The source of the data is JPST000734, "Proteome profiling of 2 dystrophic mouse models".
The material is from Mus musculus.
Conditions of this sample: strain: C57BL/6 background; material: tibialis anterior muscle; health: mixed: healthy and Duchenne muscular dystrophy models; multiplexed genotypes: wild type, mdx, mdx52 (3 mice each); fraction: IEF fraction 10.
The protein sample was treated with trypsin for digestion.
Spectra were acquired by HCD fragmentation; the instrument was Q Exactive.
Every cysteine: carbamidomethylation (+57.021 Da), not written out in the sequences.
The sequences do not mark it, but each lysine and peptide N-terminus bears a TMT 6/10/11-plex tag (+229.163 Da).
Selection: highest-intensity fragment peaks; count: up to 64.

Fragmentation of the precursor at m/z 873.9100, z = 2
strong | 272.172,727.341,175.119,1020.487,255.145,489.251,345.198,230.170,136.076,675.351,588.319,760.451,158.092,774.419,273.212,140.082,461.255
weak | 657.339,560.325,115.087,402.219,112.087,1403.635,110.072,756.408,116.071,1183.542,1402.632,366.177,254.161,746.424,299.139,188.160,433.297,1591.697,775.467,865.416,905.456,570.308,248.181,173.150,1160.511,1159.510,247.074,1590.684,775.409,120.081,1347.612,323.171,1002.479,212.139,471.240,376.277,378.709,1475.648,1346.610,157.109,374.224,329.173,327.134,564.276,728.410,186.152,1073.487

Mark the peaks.
- y1+ +R, 175.119
- y2+ +P, 272.172
- y4+ +YE, 564.276
- y5+ +Y, 727.341
- y9+, 1159.510
- y12+ +GSV, 1402.632
- b1+ +D, 345.198
- b2+ +G, 402.219
- b3+ +S, 489.251
- b4+ +V, 588.319
- b5+ +S, 675.351
- b6+ +V, 774.419
- b7+ +M, 905.456
- b8+ +D, 1020.487
- b9+ +Y, 1183.542
- b10+ +Y, 1346.610
- b11+ +E, 1475.648
- y1-H2O+, 157.109
- y1-NH3+, 158.092
- y2-H2O+, 254.161
- y2-NH3+, 255.145
- b3-H2O+, 471.240
- b4-H2O+, 570.308
- b5-H2O+, 657.339
- b6-H2O+, 756.408
- b8-H2O+, 1002.479
- a2+, 374.224
- a3+, 461.255
- a4+, 560.325
- a6+, 746.424
- int(MD), 247.074
- int(YY-CO), 299.139
- int(YY), 327.134
- Imm-R-NH3, 112.087
- Imm-Y, 136.076
- whole tag, 230.170
- y9+ isotope, 1160.511
- b10+ isotope, 1347.612
- y12+ isotope, 1403.635

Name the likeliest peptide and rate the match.
#1 DGSVSVMDYYEPR | very likely, 90%

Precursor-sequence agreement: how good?
The calculated value is m/z 873.9139, and the resulting error is -4.5 ppm.